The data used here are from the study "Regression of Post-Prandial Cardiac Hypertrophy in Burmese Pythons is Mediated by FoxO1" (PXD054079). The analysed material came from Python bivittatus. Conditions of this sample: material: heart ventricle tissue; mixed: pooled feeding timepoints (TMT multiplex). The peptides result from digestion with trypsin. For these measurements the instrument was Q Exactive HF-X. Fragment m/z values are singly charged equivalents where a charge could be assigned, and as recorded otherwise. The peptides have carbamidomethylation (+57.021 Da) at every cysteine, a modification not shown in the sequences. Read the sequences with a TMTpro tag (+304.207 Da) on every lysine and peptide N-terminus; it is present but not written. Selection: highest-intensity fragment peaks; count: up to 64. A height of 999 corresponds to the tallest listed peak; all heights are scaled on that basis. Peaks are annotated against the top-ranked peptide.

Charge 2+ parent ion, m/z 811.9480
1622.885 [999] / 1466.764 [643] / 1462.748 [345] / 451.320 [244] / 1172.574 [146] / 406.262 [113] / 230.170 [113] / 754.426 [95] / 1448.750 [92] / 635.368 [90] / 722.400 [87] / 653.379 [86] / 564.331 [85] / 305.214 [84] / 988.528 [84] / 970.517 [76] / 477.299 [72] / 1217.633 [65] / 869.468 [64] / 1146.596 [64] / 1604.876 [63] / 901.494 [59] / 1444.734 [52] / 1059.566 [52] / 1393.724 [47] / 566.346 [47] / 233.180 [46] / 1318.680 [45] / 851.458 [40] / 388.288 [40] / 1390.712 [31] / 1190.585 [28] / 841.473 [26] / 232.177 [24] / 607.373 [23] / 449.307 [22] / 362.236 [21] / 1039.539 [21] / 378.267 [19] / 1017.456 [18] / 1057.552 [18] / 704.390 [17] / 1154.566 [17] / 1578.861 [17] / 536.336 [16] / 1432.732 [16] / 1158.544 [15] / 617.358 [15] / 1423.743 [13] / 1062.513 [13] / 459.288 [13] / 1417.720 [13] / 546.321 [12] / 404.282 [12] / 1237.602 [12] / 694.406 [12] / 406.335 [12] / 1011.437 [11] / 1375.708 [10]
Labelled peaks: 1622.885 p; 451.320 y1; 1172.574 b9; 406.262 b1; 754.426 y4; 635.368 b4; 722.400 b5; 653.379 y3; 564.331 b3; 305.214 cleaved tag; 988.528 y6; 970.517 b7; 477.299 b2; 1217.633 y9; 869.468 b6; 1146.596 y8; 901.494 y5; 1059.566 y7; 566.346 y2; 851.458 b6-18; 841.473 a6; 607.373 a4; 449.307 a2; 1039.539 b8-18; 378.267 a1; 1057.552 b8; 704.390 b5-18; 1154.566 b9-18; 536.336 a3; 617.358 b4-18; 459.288 b2-18; 546.321 b3-18; 694.406 a5
Putative IDs:
* TASASFTSDK (0.99)
Modifications: only the fixed ones | Matched intensity: 62% | Bond coverage: 9 of 9 | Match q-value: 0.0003 | Organism: Python bivittatus